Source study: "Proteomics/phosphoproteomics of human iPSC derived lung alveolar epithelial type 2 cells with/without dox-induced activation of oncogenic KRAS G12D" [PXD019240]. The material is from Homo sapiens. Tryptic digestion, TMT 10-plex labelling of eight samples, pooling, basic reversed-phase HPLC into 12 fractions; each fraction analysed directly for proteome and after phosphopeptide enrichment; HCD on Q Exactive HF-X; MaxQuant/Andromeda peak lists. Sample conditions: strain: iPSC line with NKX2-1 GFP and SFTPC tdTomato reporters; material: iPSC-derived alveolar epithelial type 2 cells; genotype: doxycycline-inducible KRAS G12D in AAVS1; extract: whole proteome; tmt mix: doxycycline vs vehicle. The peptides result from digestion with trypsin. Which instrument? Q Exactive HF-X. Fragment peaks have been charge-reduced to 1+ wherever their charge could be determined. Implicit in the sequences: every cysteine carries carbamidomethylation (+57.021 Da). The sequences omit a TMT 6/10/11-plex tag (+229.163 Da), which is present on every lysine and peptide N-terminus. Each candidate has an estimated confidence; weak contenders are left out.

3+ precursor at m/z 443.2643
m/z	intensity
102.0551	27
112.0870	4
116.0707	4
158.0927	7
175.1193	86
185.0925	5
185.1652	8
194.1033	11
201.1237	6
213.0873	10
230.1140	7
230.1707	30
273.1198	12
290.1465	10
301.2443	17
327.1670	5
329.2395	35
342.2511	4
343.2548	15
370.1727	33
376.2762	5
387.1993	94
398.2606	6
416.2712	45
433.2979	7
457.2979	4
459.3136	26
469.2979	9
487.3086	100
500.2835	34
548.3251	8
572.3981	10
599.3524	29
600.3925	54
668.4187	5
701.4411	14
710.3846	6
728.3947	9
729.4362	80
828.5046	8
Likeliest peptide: VSALEVLPDR [99%]
Mods: only the fixed ones | Calculated monoisotopic mass: 1326.7710 Da | Mass error: +0.0 ppm | Share of listed intensity explained: 91% | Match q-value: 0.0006 | Protein: Spindlin-1 (SPIN1, Q9Y657) | Protein's organism: Homo sapiens | Precursor neutral mass: 1326.771 Da | Order not shown by the fragments: none
Peaks accounted for: 487.3086 -> b3; 387.1993 -> y3; 175.1193 -> y1; 729.4362 -> b5; 600.3925 -> b4; 416.2712 -> b2; 329.2395 -> b1; 500.2835 -> y4; 370.1727 -> y3-NH3; 230.1707 -> cleaved tag; 599.3524 -> y5; 102.0551 -> E immonium; 459.3136 -> a3; 301.2443 -> a1; 701.4411 -> a5; 273.1198 -> y2-NH3; 194.1033 -> y3(2+); 290.1465 -> y2; 572.3981 -> a4; 213.0873 -> internal-PD; 728.3947 -> y6; 469.2979 -> b3-H2O; 828.5046 -> b6; 158.0927 -> y1-NH3; 398.2606 -> b2-H2O; 710.3846 -> y6-H2O; 185.0925 -> internal-PD-CO; 112.0870 -> R-NH3 immonium